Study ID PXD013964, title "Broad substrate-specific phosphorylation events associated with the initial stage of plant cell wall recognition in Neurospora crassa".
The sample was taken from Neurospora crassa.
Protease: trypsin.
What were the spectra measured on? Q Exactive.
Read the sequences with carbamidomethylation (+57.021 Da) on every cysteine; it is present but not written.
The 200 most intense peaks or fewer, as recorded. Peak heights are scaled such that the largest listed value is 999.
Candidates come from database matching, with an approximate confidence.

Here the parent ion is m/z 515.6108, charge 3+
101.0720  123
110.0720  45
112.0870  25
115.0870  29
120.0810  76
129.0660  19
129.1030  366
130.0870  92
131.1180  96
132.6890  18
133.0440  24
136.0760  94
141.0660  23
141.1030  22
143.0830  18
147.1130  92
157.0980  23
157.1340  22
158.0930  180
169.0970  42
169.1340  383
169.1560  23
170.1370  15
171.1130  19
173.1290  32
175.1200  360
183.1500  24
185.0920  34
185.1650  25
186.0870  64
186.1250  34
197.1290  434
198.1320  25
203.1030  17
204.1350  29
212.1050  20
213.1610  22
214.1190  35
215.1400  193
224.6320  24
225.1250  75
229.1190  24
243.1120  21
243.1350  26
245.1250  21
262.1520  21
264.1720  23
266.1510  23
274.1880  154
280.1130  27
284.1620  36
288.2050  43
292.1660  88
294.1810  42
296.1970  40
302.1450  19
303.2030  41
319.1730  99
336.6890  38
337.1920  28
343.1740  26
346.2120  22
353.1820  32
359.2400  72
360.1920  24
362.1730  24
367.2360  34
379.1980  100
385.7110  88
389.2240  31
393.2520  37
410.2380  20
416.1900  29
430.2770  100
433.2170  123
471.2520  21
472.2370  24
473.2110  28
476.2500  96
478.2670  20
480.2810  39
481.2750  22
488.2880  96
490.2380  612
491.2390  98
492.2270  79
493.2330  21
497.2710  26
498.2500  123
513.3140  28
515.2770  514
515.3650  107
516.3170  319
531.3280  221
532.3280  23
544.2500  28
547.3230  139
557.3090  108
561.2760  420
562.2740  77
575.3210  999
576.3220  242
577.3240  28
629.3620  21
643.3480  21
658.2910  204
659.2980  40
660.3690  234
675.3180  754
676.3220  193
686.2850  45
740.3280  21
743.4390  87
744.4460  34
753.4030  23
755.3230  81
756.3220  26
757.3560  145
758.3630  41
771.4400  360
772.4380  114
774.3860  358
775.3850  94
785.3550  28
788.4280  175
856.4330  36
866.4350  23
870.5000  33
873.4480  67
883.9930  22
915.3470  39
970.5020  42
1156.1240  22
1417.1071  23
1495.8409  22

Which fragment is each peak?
{"175.1200": "y1", "262.1520": "y2", "319.1730": "y3", "433.2170": "y4", "490.2380": "y5", "561.2760": "y6", "675.3180": "y7", "774.3860": "y8", "873.4480": "y9", "970.5020": "y10", "292.1660": "b2", "379.1980": "b3", "476.2500": "b4", "575.3210": "b5", "336.6890": "b6++", "771.4400": "b7", "870.5000": "b8", "158.0930": "y1-NH3", "245.1250": "y2-NH3", "302.1450": "y3-NH3", "416.1900": "y4-NH3", "473.2110": "y5-NH3", "544.2500": "y6-NH3", "658.2910": "y7-NH3", "757.3560": "y8-NH3", "856.4330": "y9-NH3", "362.1730": "b3-NH3", "557.3090": "b5-H2O", "264.1720": "a2", "547.3230": "a5", "101.0720": "int(AG-CO)", "129.0660": "int(AG)", "157.0980": "int(SP-CO)", "169.1340": "int(PV-CO)", "185.0920": "int(SP)", "186.0870": "int(NA)", "186.1250": "int(VN-CO)", "197.1290": "int(PV)", "214.1190": "int(VN)", "266.1510": "int(SPV-H2O)", "284.1620": "int(SPV)", "294.1810": "int(PVP)", "296.1970": "int(VPV)", "393.2520": "int(PVPV)", "410.2380": "int(PVVN)", "481.2750": "int(PVVNA)", "112.0870": "immonium R-NH3", "136.0760": "immonium Y", "170.1370": "int(PV-CO) isotope", "198.1320": "int(PV) isotope", "337.1920": "b6++ isotope", "491.2390": "y5 isotope", "562.2740": "y6 isotope", "576.3220": "b5 isotope", "577.3240": "b5 2nd isotope", "659.2980": "y7-NH3 isotope", "676.3220": "y7 isotope", "758.3630": "y8-NH3 isotope", "772.4380": "b7 isotope", "775.3850": "y8 isotope"}

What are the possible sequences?
KYSPVPVVNAGNGSR, almost certain

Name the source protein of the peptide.
Multifunctional protein pyr-3 (pyr-3, Q7S8A6), residues 1642 to 1656.